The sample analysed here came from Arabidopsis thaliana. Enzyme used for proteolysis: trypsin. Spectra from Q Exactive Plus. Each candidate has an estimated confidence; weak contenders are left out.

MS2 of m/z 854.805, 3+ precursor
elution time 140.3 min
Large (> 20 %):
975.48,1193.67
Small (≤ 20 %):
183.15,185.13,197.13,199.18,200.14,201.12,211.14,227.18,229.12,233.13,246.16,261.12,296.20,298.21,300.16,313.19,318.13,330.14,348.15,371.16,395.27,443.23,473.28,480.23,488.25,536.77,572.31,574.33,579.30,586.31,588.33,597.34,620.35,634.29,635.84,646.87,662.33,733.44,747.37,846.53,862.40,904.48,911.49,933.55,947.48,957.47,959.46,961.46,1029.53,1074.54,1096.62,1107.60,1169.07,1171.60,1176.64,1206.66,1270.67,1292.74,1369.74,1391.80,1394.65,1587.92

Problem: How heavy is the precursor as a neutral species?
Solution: Multiplying (m/z − 1.00728) by 3 gives a neutral mass of 2561.393 Da.

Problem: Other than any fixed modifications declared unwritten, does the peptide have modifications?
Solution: Yes, it bears oxidation on M4.

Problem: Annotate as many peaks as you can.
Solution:
m/z 183.15: IP-CO internal
m/z 185.13: AL internal
m/z 197.13: PV internal
m/z 199.18: IL-CO internal
m/z 200.14: b2
m/z 201.12: SI internal
m/z 211.14: IP internal
m/z 227.18: IL internal
m/z 229.12: LD internal
m/z 233.13: PY-CO internal
m/z 246.16: y2
m/z 261.12: PY internal
m/z 296.20: PVV internal
m/z 298.21: VVV internal
m/z 300.16: ALD internal
m/z 330.14: PYS-H2O internal
m/z 348.15: PYS internal
m/z 395.27: PVVV internal
m/z 473.28: y4
m/z 488.25: b9²⁺
m/z 536.77: b10²⁺
m/z 574.33: PYSIL internal
m/z 586.31: b11²⁺
m/z 588.33: y10-H2O²⁺
m/z 597.34: y10²⁺
m/z 620.35: y5
m/z 634.29: b6
m/z 635.84: b12²⁺
m/z 646.87: y11²⁺
m/z 733.44: y6
m/z 747.37: b7
m/z 846.53: y7
m/z 862.40: b8
m/z 911.49: b9-CH4SO
m/z 933.55: y8
m/z 947.48: a9
m/z 957.47: b9-H2O
m/z 975.48: b9
m/z 1096.62: y9
m/z 1107.60: b11-CH4SO
m/z 1171.60: b11
m/z 1176.64: y10-NH3
m/z 1193.67: y10
m/z 1270.67: b12
m/z 1292.74: y11
m/z 1369.74: b13
m/z 1391.80: y12
m/z 1587.92: y14

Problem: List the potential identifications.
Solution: AKDM[+15.9949]TALDIPVVVPYSILFNLAR, 0.99

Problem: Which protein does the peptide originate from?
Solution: Probable desiccation-related protein LEA14 (LEA14, O03983), residues 84 to 106.

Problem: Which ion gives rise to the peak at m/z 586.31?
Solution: Ion b11²⁺ is the peak at m/z 586.31: the first 11 residues (AKDMTALDIPV), charge 2+.

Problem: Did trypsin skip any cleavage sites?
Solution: 1, C-terminal to K2.

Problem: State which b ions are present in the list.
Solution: b2, b6, b7, b8, b9, b10, b11, b12 and b13.